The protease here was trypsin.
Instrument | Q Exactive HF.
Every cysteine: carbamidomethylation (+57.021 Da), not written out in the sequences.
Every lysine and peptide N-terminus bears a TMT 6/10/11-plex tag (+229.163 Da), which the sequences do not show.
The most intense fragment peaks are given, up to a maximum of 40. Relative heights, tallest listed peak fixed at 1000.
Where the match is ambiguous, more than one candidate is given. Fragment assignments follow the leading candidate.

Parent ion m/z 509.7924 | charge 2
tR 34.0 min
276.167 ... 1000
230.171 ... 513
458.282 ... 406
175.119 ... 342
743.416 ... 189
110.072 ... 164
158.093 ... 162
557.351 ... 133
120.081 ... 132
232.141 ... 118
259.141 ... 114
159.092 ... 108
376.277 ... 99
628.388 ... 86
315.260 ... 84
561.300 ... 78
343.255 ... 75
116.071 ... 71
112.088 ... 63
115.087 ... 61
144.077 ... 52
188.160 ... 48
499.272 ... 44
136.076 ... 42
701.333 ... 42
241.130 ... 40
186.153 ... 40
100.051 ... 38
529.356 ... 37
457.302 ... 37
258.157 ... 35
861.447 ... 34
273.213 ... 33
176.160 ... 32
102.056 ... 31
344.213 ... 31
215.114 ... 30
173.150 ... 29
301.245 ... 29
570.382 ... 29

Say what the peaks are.
175.119: y1 +R; 276.167: y2 +T; 561.300: y5 +VAD; 343.255: b1 +L; 458.282: b2 +D; 557.351: b3 +V; 628.388: b4 +A; 743.416: b5 +D; 158.093: y1-NH3; 258.157: y2-H2O; 259.141: y2-NH3; 315.260: a1; 529.356: a3; 112.088: immonium R-NH3; 230.171: whole tag

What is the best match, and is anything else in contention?
#1 LDVADTR, probability 99%